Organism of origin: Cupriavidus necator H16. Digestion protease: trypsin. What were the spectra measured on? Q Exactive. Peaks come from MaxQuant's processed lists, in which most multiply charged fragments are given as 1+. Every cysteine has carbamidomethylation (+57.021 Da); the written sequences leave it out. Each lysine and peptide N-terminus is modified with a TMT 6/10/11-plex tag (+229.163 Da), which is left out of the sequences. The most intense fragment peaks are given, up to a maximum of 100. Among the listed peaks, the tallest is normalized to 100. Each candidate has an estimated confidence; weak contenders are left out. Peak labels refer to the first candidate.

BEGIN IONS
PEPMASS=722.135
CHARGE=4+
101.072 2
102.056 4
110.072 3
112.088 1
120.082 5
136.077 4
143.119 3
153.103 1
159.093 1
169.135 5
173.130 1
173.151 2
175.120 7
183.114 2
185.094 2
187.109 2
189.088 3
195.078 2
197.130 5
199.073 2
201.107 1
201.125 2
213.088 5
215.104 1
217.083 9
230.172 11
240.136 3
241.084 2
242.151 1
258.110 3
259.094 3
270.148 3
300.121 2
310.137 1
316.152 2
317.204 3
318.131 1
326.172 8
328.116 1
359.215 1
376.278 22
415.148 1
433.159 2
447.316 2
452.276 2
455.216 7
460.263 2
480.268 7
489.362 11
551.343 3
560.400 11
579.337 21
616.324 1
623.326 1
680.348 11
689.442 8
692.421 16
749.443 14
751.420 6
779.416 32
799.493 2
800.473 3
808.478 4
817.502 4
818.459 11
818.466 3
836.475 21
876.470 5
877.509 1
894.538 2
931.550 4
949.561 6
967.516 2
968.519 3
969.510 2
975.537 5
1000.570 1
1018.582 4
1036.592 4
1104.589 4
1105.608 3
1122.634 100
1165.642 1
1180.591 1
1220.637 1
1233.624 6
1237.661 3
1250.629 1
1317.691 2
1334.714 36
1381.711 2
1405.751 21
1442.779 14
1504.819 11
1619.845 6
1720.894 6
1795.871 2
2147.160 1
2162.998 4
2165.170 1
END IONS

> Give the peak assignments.
  175.120 y1 +R
  894.538 y5
  1122.634 y7 +PM
  1237.661 y8 +D
  1334.714 y9 +P
  1405.751 y10 +A
  1504.819 y11 +V
  1619.845 y12 +D
  1720.894 y13 +T
  317.204 b1 +S
  480.268 b2 +Y
  579.337 b3 +V
  692.421 b4 +L
  749.443 b5 +G
  836.475 b6 +S
  949.561 b7 +L
  1036.592 b8 +S
  1165.642 b9 +E
  1381.711 b11 +TD
  877.509 y5-NH3
  1105.608 y7-NH3
  1220.637 y8-NH3
  1317.691 y9-NH3
  818.459 b6-H2O
  931.550 b7-H2O
  1018.582 b8-H2O
  452.276 a2
  551.343 a3
  808.478 a6
  173.130 internal-SL-CO
  183.114 internal-SL-H2O
  185.094 internal-PD-CO
  187.109 internal-DV-CO
  189.088 internal-SE-CO
  199.073 internal-SE-H2O
  201.125 internal-SL
  213.088 internal-PD
  215.104 internal-DV
  217.083 internal-SE
  300.121 internal-SET-H2O
  316.152 internal-TDV
  318.131 internal-SET
  433.159 internal-SETD
  101.072 imm. Q
  102.056 imm. E
  112.088 imm. R-NH3
  120.082 imm. F
  136.077 imm. Y
  230.172 whole tag

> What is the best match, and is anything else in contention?
SYVLGSLSETDVAPDPMSQFKR
Estimated confidence: 0.99
Alternatives: none found